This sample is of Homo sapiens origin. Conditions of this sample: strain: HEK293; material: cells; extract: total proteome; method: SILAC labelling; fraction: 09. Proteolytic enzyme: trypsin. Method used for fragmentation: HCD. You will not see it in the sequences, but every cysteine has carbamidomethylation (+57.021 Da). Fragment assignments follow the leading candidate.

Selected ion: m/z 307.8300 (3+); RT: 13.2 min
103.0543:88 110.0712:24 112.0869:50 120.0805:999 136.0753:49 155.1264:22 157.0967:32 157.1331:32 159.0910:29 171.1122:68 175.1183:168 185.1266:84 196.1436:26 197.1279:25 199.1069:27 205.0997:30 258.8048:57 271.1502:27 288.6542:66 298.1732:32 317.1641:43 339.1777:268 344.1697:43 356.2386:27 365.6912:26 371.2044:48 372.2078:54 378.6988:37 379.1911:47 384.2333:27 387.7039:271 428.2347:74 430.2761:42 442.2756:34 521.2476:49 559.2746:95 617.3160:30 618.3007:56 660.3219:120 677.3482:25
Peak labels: 175.1183 -> y1, 288.6542 -> y4++, 677.3482 -> y5, 339.1777 -> y5++, 387.7039 -> y6++, 258.8048 -> y6+++, 428.2347 -> y3-NH3, 559.2746 -> y4-NH3, 660.3219 -> y5-NH3, 378.6988 -> y6-H2O++, 379.1911 -> y6-NH3++, 171.1122 -> int(PT-CO), 199.1069 -> int(PT), 271.1502 -> int(NR), 112.0869 -> imm. R-NH3, 120.0805 -> imm. F
Putative peptide: FPTMNRR (0.90)
Theoretical neutral mass: 920.4651 Da
Mass error: +3.4 ppm
Intensity explained: 72%
Bonds covered: 4 of 6
Measured neutral mass: 920.468 Da
Order taken from the database: M4-R6